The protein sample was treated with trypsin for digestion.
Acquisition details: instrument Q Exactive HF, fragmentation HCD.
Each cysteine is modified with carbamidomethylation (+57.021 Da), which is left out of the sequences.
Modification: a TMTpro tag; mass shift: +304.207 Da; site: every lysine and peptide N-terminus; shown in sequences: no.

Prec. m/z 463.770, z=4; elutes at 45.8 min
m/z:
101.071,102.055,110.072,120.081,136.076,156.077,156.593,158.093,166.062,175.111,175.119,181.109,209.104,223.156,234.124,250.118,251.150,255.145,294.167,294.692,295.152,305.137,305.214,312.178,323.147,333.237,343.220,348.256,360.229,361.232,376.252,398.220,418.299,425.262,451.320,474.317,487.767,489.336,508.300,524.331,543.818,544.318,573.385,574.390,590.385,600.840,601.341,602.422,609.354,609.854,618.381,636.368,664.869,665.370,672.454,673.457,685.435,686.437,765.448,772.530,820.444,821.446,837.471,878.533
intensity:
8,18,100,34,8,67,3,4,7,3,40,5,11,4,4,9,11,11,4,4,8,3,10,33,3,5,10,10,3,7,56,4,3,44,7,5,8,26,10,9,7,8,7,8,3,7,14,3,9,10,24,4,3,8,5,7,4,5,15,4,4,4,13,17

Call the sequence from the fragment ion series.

The neutral mass is 1851.051 Da for the 4+ precursor at m/z 463.770.

y ions: C-terminus first, starting mass water plus a proton (19.018):
y1 175.119: +156.101 = R
y2 312.178: +137.059 = H
y3 425.262: +113.084 = L/I
y4 524.331: +99.069 = V
y ion 837.471: +313.140 = an open gap
From: last y ion; to: whole peptide (MH+); difference: 1014.59 = an open gap

b ladder, read from the N-terminal end, beginning with a proton (1.007):
b1 376.252: +375.245 = A with the terminal +304.21
b2 489.336: +113.084 = L/I
b3 618.381: +129.045 = E
b4 765.448: +147.067 = F
b5 878.533: +113.085 = L/I

Across the two ladders, b 878.533 to the complement of y 837.471: 137.06 = H

What the steps support is ALEFLH[313.140 Da]VLHR; they leave the rest open. L = Leu or Ile.

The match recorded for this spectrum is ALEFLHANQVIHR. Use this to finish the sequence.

313.140 Da is ANQ, whose residues add up to 313.139.
The peptide's calculated mass is 1851.044 Da.

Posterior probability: 0.99
Peak assignments:
- 175.119: y1
- 312.178: y2
- 156.593: y2^2+
- 425.262: y3
- 524.331: y4
- 837.471: y7
- 487.767: y8^2+
- 376.252: b1
- 489.336: b2
- 618.381: b3
- 765.448: b4
- 878.533: b5
- 508.300: b6^2+
- 543.818: b7^2+
- 600.840: b8^2+
- 664.869: b9^2+
- 158.093: y1-NH3
- 294.167: y2-H2O
- 295.152: y2-NH3
- 820.444: y7-NH3
- 348.256: a1
- 590.385: a3
- 181.109: HA-CO internal
- 209.104: HA internal
- 223.156: LH-CO internal
- 251.150: LH internal
- 323.147: HAN internal
- 398.220: FLH internal
- 101.071: imm(Q)
- 102.055: imm(E)
- 110.072: imm(H)
- 120.081: imm(F)
- 305.214: cleaved tag
- 544.318: b7^2+ M+1